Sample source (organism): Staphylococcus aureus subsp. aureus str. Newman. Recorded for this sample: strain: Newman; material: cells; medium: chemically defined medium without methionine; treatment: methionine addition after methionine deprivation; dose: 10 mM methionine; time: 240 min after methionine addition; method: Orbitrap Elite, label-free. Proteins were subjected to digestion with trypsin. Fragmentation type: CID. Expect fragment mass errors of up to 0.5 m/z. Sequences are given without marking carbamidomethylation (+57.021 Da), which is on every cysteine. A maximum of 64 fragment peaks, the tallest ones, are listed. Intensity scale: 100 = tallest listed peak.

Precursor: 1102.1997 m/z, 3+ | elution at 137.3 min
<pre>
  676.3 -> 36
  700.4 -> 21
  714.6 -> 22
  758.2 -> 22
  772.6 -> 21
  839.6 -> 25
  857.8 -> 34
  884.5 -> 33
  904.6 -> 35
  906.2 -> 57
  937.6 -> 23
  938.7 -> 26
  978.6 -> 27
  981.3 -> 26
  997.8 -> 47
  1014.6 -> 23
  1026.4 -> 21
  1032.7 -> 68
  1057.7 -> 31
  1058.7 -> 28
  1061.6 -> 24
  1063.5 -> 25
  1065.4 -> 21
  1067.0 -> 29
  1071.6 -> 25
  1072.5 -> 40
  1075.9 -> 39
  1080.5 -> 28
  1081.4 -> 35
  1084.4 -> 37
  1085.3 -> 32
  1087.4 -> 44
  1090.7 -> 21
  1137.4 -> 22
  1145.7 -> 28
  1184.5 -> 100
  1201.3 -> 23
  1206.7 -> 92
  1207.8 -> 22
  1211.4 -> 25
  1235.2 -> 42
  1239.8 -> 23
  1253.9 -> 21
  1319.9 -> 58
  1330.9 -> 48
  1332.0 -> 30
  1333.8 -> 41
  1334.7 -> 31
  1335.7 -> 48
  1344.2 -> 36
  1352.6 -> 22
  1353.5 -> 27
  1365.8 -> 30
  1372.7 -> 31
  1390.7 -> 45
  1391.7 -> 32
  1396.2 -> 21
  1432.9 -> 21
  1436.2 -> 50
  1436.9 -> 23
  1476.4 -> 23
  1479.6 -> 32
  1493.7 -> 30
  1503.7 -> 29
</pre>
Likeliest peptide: MYVQLSNTPEEFSGN[Deamidated]IYGQIQDLNQSLSK
Confidence: moderate, 75%
Assignments: 676.3 (y6) | 904.6 (y8) | 1032.7 (y9) | 1145.7 (y10) | 1330.9 (y12) | 1493.7 (y13) | 1184.5 (y21²⁺) | 1235.2 (y22²⁺) | 1335.7 (y24²⁺) | 937.6 (b8) | 1080.5 (b19²⁺) | 1137.4 (b20²⁺) | 1201.3 (b21²⁺) | 1436.2 (b25²⁺) | 1479.6 (b26²⁺) | 772.6 (y7-NH3) | 1014.6 (y9-H2O) | 1071.6 (y19²⁺ or b19-H2O²⁺) | 1332.0 (y12 13C)